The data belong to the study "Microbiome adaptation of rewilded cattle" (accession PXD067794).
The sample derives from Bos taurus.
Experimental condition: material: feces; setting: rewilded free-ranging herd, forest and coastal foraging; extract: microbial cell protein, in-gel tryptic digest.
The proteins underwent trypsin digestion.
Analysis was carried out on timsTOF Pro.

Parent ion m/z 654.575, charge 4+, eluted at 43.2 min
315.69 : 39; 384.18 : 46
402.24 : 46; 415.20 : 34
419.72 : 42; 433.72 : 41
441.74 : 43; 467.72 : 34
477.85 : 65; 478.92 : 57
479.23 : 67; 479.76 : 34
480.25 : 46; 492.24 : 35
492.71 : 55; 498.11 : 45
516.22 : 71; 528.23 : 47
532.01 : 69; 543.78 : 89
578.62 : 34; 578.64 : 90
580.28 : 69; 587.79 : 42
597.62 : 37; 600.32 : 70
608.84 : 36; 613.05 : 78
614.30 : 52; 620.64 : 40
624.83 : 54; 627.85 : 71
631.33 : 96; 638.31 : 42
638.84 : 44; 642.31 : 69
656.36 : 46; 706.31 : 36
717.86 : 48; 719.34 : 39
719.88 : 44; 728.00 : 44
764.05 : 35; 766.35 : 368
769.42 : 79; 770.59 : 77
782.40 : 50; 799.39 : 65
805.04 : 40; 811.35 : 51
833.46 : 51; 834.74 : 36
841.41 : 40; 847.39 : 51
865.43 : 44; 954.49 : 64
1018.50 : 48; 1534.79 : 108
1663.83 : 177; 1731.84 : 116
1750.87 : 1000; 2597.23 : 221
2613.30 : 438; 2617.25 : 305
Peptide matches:
1. NGHAVTEGVSETSFLPKDDHSFLK (very likely, 90%)
Mods: none
Formula: C115H175N31O39
Share of listed intensity explained: 36%
Stretches of unproven order: N1-V5, E7-G8, T12-F14, P16-K24
Peak assignments: 543.78 is y9^2, 600.32 is y10^2, 1534.79 is y13, 1663.83 is y14, 1750.87 is y15, 1018.50 is y18^2, 479.23 is b5, 580.28 is b6, 766.35 is b8, 467.72 is b10-H2O^2